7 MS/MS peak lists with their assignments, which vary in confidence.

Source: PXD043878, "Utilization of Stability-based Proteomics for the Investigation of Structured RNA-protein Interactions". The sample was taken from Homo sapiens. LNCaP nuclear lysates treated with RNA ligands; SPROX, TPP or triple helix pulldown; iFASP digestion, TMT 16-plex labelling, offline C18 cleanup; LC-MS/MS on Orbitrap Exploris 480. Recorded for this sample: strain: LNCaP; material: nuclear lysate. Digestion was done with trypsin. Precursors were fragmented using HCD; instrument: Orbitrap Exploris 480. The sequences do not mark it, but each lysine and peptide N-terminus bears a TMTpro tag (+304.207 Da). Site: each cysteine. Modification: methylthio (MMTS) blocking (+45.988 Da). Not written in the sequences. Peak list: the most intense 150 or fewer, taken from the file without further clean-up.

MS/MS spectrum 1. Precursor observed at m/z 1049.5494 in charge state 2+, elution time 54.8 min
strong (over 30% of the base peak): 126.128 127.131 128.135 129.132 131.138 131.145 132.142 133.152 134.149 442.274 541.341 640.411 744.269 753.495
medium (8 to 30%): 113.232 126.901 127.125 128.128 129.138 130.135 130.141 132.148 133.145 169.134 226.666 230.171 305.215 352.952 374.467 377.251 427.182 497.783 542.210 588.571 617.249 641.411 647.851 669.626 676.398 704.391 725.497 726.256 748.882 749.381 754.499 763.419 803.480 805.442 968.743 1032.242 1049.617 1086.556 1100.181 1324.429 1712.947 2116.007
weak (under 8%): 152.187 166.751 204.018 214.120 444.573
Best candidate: HVVLPVDDDSDLNVVAS, medium, 75%
Annotation: reporter ion at 126.128, reporter ion at 127.125, reporter ion at 127.131, reporter ion at 128.128, reporter ion at 128.135, reporter ion at 129.132, reporter ion at 129.138, reporter ion at 130.135, reporter ion at 130.141, reporter ion at 131.138, reporter ion at 131.145, reporter ion at 132.142, reporter ion at 132.148, reporter ion at 133.145, reporter ion at 133.152, reporter ion at 134.149, internal NV at 214.120, cleaved tag at 305.215, internal PVDD at 427.182, b1 at 442.274, b2 at 541.341, internal PVDDD at 542.210, b3 at 640.411, b3+i at 641.411, b9(2+) at 647.851, a4 at 725.497, b11(2+) at 748.882, b11(2+)+i at 749.381, b4 at 753.495, b4+i at 754.499

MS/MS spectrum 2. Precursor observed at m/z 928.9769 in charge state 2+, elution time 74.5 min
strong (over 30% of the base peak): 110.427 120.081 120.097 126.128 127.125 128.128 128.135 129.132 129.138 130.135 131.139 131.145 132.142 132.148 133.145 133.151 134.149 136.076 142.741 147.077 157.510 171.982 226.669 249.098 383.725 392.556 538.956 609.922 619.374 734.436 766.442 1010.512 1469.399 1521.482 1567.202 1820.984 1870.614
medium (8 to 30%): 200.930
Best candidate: SNLFEDATSALVTGQ, medium, 65%
Annotation: F immonium at 120.081, reporter ion at 126.128, reporter ion at 127.125, reporter ion at 128.128, reporter ion at 128.135, reporter ion at 129.132, reporter ion at 129.138, reporter ion at 130.135, reporter ion at 131.139, reporter ion at 131.145, reporter ion at 132.142, reporter ion at 132.148, reporter ion at 133.145, reporter ion at 133.151, reporter ion at 134.149, y1 at 147.077, b3 at 619.374, b4 at 766.442, b6 at 1010.512

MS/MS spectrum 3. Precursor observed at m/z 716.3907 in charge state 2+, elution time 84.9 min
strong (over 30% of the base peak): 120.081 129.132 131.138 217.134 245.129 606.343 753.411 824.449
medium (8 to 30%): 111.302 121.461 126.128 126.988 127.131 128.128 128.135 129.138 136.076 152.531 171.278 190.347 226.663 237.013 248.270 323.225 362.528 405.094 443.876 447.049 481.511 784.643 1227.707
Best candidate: TAEFAPFVVF, low, 55%
Annotation: F immonium at 120.081, reporter ion at 126.128, reporter ion at 127.131, reporter ion at 128.128, reporter ion at 128.135, reporter ion at 129.132, reporter ion at 129.138, reporter ion at 131.138, internal PF-28 at 217.134, internal PF at 245.129, b3 at 606.343, b4 at 753.411, b5 at 824.449

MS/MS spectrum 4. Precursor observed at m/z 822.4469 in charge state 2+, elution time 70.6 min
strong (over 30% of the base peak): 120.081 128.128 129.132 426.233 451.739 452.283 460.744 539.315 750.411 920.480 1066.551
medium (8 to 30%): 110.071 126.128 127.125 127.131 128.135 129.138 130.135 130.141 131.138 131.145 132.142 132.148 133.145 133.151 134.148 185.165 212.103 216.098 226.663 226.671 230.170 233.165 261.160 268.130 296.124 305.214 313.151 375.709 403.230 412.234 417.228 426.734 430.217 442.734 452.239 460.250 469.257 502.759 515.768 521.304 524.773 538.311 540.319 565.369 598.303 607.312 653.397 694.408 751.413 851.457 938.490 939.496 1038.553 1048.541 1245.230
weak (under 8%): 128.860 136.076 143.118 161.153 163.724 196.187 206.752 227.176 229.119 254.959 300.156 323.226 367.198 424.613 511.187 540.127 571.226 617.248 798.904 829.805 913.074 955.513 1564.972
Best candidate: FSPNTSQFLLVS, high, 99%
Annotation: F immonium at 120.081, reporter ion at 126.128, reporter ion at 127.125, reporter ion at 127.131, reporter ion at 128.128, reporter ion at 128.135, reporter ion at 129.132, reporter ion at 129.138, reporter ion at 130.135, reporter ion at 130.141, reporter ion at 131.138, reporter ion at 131.145, reporter ion at 132.142, reporter ion at 132.148, reporter ion at 133.145, reporter ion at 133.151, reporter ion at 134.148, internal PN at 212.103, internal NT at 216.098, internal LL at 227.176, internal FL-28 at 233.165, internal FL at 261.160, cleaved tag at 305.214, internal PNT at 313.151, b1 at 452.283, b2-18 at 521.304, b2 at 539.315, b2+i at 540.319, b4 at 750.411, b4+i at 751.413, b5 at 851.457, b6-18 at 920.480, b6 at 938.490, b6+i at 939.496, a7 at 1038.553, b7-18 at 1048.541, b7 at 1066.551

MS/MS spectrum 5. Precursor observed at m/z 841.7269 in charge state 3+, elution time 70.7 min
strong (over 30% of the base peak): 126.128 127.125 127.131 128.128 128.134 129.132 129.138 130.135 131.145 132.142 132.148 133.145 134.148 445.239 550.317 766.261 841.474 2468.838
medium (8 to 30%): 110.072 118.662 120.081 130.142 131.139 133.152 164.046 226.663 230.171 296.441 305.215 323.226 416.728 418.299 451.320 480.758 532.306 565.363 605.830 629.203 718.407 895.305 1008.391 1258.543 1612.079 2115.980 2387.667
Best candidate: ASSPAGGGAEALELLEHCGVCR, fairly high, 90%
Annotation: H immonium at 110.072, reporter ion at 126.128, reporter ion at 127.125, reporter ion at 127.131, reporter ion at 128.128, reporter ion at 128.134, reporter ion at 129.132, reporter ion at 129.138, reporter ion at 130.135, reporter ion at 130.142, reporter ion at 131.139, reporter ion at 131.145, reporter ion at 132.142, reporter ion at 132.148, reporter ion at 133.145, reporter ion at 133.152, reporter ion at 134.148, cleaved tag at 305.215, b3-18 at 532.306, b3 at 550.317, y5 at 629.203, b5 at 718.407, y6 at 766.261, y7 at 895.305, y8 at 1008.391

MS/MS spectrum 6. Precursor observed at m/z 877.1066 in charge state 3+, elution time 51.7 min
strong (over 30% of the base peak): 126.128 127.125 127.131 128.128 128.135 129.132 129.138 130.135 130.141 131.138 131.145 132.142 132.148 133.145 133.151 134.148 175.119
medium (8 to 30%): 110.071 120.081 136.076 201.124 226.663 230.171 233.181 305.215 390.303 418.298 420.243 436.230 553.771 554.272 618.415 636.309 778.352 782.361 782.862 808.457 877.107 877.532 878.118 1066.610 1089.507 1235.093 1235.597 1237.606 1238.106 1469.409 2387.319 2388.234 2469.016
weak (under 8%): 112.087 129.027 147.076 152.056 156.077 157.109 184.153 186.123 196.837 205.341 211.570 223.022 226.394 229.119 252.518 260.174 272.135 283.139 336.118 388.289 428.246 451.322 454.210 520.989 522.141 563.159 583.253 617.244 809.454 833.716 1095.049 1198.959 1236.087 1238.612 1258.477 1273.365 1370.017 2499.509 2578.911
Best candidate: LISLGYDVENDRQGEAEFNR, fairly high, 90%
Annotation: R-17 immonium at 112.087, F immonium at 120.081, reporter ion at 126.128, reporter ion at 127.125, reporter ion at 127.131, reporter ion at 128.128, reporter ion at 128.135, reporter ion at 129.132, reporter ion at 129.138, reporter ion at 130.135, reporter ion at 130.141, reporter ion at 131.138, reporter ion at 131.145, reporter ion at 132.142, reporter ion at 132.148, reporter ion at 133.145, reporter ion at 133.151, reporter ion at 134.148, Y immonium at 136.076, y1-18 at 157.109, y1 at 175.119, y2-17 at 272.135, y4(2+) at 283.139, cleaved tag at 305.215, internal GYD at 336.118, a1 at 390.303, b1 at 418.298, y3 at 436.230, y9(2+) at 553.771, b3 at 618.415, y5 at 636.309, y13(2+) at 782.361, y13(2+)+i at 782.862, parent(3+) at 877.107, b7 at 1066.610, y9-17 at 1089.507

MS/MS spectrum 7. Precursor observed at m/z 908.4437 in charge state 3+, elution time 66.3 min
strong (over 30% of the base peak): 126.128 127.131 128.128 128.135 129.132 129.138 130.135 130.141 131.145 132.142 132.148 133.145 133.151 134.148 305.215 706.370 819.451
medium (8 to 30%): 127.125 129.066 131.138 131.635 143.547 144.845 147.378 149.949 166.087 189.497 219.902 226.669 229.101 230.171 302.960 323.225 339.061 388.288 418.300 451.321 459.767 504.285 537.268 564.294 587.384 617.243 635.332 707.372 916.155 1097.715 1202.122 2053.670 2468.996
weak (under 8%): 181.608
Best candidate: SGDAAIVDM(+15.99)VPGKPMCVESF, low, 60%; else SGDAAIVDMVPGKPM(+15.99)CVESF, very low, 25%
Annotation, assuming the first: reporter ion at 126.128, reporter ion at 127.125, reporter ion at 127.131, reporter ion at 128.128, reporter ion at 128.135, reporter ion at 129.132, reporter ion at 129.138, reporter ion at 130.135, reporter ion at 130.141, reporter ion at 131.138, reporter ion at 131.145, reporter ion at 132.142, reporter ion at 132.148, reporter ion at 133.145, reporter ion at 133.151, reporter ion at 134.148, y1 at 166.087, cleaved tag at 305.215, b3 at 564.294, internal PGK at 587.384, b4 at 635.332, b5 at 706.370, b5+i at 707.372, b6 at 819.451